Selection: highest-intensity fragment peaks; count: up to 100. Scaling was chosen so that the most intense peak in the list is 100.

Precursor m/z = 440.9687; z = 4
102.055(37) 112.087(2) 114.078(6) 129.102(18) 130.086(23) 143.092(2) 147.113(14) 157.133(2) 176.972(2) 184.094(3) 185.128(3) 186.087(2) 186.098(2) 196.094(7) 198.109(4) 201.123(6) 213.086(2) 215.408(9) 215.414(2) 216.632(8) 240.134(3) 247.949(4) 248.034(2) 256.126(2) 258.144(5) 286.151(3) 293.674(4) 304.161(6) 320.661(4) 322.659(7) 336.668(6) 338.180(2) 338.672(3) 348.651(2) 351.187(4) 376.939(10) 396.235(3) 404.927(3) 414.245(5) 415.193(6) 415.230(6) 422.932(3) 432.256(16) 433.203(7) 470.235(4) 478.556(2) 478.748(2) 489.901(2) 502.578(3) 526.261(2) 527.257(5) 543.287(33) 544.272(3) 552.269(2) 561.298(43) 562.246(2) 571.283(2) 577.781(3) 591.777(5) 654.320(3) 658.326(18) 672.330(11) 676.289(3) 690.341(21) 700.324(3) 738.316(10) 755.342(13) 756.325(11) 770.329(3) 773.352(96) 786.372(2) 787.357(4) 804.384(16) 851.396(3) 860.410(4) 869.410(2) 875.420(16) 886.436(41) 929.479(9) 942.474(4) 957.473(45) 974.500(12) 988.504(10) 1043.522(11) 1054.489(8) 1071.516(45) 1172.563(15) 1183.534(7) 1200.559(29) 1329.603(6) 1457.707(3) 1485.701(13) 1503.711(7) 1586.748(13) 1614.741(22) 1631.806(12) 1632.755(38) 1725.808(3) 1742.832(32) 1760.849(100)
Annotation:
mz,ion
147.113,y1
432.256,y3
216.632,y3++
561.298,y4
690.341,y5
942.474,b8
1071.516,b9
1200.559,b10
1329.603,b11
1614.741,b13
129.102,y1-H2O
130.086,y1-NH3
414.245,y3-H2O
415.230,y3-NH3
543.287,y4-H2O
544.272,y4-NH3
672.330,y5-H2O
336.668,y5-H2O++
1054.489,b9-NH3
1183.534,b10-NH3
1043.522,a9
1172.563,a10
1586.748,a13
1760.849,precursor
415.193,internal-Q[Deamidated]ER
102.055,immonium E
112.087,immonium R-NH3
Peptide matches: {"LTIEEELNEEQ[Deamidated]ERK": "likely, 80%"}

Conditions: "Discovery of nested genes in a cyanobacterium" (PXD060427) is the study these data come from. The sample was sourced from Synechocystis sp. PCC 6803. Proteolysis: trypsin. Instrument = Q Exactive HF. The software merged each recognised isotope cluster into one peak at charge 1.